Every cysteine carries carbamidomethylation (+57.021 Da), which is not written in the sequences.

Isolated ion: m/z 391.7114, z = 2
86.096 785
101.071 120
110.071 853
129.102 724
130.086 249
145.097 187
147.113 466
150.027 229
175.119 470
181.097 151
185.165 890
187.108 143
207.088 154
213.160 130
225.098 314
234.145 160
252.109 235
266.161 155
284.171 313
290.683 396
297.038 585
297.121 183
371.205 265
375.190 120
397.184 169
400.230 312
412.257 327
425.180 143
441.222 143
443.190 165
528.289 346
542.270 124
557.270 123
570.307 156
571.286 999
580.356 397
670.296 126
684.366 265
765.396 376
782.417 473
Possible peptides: {"HNPSISK": "likely"}
Measured neutral mass: 781.408 Da
Ions assigned:
mz,ion
110.07,immonium H
86.10,immonium L/I
129.10,y1-H2O
782.42,prec
147.11,y1
130.09,y1-NH3
252.11,b2
234.15,y2
266.16,y5++

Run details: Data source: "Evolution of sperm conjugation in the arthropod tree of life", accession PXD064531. The digestion used trypsin. Run on Orbitrap Fusion Lumos.